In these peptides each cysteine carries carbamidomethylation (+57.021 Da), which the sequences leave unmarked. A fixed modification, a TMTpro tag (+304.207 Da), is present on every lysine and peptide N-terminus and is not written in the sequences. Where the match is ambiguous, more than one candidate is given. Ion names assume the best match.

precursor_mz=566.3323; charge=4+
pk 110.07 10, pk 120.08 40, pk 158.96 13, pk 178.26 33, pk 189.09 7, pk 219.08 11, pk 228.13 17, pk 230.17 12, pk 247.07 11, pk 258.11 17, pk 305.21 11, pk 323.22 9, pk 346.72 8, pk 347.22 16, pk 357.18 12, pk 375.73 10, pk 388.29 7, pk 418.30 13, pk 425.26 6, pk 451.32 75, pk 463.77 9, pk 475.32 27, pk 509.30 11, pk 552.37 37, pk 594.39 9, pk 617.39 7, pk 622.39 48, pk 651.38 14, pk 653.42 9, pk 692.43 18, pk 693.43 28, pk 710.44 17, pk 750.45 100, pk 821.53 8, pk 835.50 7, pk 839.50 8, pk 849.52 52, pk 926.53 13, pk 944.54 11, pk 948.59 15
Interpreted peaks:
m/z 120.08: F immonium
m/z 228.13: internal-VQ
m/z 258.11: internal-QE
m/z 305.21: cleaved tag
m/z 346.72: y4-H2O²⁺
m/z 357.18: internal-VQE
m/z 418.30: b1
m/z 451.32: y1
m/z 463.77: y6-H2O²⁺
m/z 475.32: b2
m/z 552.37: y2
m/z 594.39: a3
m/z 622.39: b3
m/z 653.42: y3
m/z 692.43: y4-H2O
m/z 693.43: b4
m/z 710.44: y4
m/z 750.45: b5
m/z 821.53: a6
m/z 839.50: y5-H2O
m/z 849.52: b6
m/z 926.53: y6-H2O
m/z 944.54: y6
m/z 948.59: b7
Peptide candidates:
1. LGFAGVVQEISFGTTK, 0.99
Modified residues: only the fixed ones; Elemental formula: C92[13C]14H170N20[15N]4O29; Calculated monoisotopic mass: 2261.2917 Da; Precursor error: +3.7 ppm; Share of listed intensity explained: 77%; Bond coverage: 12 of 15; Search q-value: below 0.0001; Source protein: T-complex protein 1 subunit epsilon (Cct5, P80316); Measured neutral mass: 2261.300 Da; Order not shown by the fragments: Q8-I10, S11-F12

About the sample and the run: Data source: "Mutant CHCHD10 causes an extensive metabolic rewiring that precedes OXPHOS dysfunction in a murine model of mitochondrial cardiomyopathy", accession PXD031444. This sample is of Mus musculus origin. Recorded for this sample: material: heart. Protein digestion was performed with trypsin. MS/MS on Orbitrap Fusion Lumos, fragmentation by HCD.